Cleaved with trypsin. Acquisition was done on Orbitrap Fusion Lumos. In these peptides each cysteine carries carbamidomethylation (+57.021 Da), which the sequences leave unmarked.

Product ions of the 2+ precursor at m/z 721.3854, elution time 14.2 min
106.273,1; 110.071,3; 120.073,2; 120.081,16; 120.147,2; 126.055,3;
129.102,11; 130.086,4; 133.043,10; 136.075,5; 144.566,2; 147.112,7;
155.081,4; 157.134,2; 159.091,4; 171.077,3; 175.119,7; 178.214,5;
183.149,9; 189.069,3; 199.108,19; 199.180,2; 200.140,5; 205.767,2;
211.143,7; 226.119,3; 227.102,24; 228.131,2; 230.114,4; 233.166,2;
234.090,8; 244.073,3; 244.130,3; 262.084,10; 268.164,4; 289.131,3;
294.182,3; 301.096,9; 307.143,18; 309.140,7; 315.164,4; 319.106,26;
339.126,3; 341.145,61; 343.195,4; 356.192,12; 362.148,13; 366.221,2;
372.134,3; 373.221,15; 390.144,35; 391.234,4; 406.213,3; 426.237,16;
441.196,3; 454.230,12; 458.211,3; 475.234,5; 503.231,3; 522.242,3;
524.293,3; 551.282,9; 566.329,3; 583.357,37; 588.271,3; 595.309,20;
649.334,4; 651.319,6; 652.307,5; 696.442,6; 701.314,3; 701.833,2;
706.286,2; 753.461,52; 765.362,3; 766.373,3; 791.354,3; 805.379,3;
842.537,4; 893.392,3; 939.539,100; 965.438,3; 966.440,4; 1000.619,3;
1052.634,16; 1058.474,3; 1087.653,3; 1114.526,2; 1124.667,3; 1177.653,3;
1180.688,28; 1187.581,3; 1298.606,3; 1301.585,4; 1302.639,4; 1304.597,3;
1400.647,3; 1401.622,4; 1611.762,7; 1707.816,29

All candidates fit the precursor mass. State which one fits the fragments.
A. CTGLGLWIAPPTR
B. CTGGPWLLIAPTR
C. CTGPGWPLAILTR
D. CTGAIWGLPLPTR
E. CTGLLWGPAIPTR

Answer: D
Count the b and y ions that match: 5 for A, 5 for B, 4 for C, 12 for D and 5 for E.

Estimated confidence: confident, 99%
Fragment annotation: 133.043 a1; 159.091 imm W; 175.119 y1; 183.149 LP-CO internal; 199.108 PT internal; 211.143 LP internal; 230.114 TGA internal; 234.090 a2; 244.073 b2-H2O; 262.084 b2; 268.164 GLP internal; 301.096 b3-H2O; 319.106 b3; 343.195 TGAI internal; 356.192 y3-NH3; 362.148 a4; 372.134 b4-H2O; 373.221 y3; 390.144 b4; 475.234 a5; 503.231 b5; 566.329 y5-NH3; 583.357 y5; 696.442 y6; 753.461 y7; 939.539 y8; 1052.634 y9; 1180.688 y11